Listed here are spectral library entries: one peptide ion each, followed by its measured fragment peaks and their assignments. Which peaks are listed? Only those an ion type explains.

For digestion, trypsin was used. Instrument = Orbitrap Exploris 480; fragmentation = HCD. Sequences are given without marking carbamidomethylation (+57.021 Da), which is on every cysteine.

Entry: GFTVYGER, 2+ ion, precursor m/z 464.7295
120.081	520	Imm-F
136.076	70	Imm-Y
158.093	41	y1-NH3+
159.076	14	int GE-CO
169.061	14	int GE-H2O
173.129	237	int TV-CO
175.119	205	y1+
177.102	710	a2+
183.113	63	int TV-H2O
187.072	25	int GE
201.124	87	int TV
205.097	251	b2+
221.092	16	int YG
221.127	10	int FT-CO
231.113	22	int FT-H2O
249.124	20	int FT
262.628	14	y4++
287.135	25	y2-NH3+
288.134	208	b3-H2O+
304.164	14	y2+
306.145	135	b3+
312.163	16	y5++
343.172	16	y3-H2O+
344.158	52	y3-NH3+
350.132	14	int YGE
353.683	12	y6-H2O++
361.184	220	y3+
387.204	42	b4-H2O+
427.213	21	y7-H2O++
455.727	26	prec-H2O++
507.220	99	y4-NH3+
524.246	999	y4+
606.291	16	y5-NH3+
623.315	357	y5+
706.355	27	y6-H2O+
724.362	513	y6+
Confidence: 0.99

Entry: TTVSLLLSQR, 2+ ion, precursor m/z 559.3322
175.107	195	a2+
175.120	222	y1+
185.092	391	b2-H2O+
203.102	309	b2+
284.160	221	b3-H2O+
329.181	330	int LSQ
371.192	75	b4-H2O+
390.210	212	y3+
503.294	406	y4+
616.378	496	y5+
729.462	289	y6+
816.494	999	y7+
915.562	597	y8+
Confidence: 0.99